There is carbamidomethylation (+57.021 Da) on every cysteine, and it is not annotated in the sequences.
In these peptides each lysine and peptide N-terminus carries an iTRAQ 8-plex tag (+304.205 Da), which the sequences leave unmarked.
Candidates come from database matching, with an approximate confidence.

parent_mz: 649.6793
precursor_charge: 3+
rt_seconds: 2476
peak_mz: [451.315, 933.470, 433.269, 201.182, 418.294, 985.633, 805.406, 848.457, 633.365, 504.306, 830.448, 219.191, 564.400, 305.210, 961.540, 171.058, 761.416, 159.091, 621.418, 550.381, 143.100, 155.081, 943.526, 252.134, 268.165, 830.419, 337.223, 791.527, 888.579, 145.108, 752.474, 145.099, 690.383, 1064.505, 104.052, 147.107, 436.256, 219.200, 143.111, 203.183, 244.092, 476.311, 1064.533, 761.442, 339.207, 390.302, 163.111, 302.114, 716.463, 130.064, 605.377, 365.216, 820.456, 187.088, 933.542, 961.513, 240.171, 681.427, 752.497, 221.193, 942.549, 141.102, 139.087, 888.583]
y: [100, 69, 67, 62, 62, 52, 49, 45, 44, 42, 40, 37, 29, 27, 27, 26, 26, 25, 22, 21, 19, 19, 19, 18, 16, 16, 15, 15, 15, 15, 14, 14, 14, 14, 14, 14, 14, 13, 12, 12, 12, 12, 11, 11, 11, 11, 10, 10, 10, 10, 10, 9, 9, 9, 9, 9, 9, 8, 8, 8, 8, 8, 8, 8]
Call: QAWDQMMSTLK
Certainty: 0.99
Modifications: only the fixed ones | Formula: C71[13C]14H139N21[15N]2O24S2 | Error: -2.8 ppm | Backbone bonds with an ion: 9 of 10 | Order taken from the database: S8-T9
Labelled peaks: 451.315 = y1; 564.400 = y2; 752.474 = y4; 433.269 = b1; 504.306 = b2; 690.383 = b3; 805.406 = b4; 933.470 = b5; 1064.505 = b6; 476.311 = a2; 104.052 = immonium M; 159.091 = immonium W; 305.210 = tag ion

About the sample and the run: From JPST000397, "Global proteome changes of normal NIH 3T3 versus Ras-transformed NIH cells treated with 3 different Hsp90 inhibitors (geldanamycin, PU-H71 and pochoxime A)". Taxonomy: Mus musculus. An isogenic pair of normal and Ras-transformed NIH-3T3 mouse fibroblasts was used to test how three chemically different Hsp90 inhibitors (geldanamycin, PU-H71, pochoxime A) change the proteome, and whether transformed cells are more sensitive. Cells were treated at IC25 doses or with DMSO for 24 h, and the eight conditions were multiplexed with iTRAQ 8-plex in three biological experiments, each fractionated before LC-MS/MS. Recorded for this sample: material: cultured fibroblast cells; time: 24 h treatment; medium: DMEM with 10% fetal bovine serum; mixed in run: normal NIH-3T3 and Ras-transformed NIH-3T3 cells treated with vehicle (DMSO), geldanamycin, PU-H71 or pochoxime A. The protease used was trypsin. Note that the instrument was TripleTOF 5600.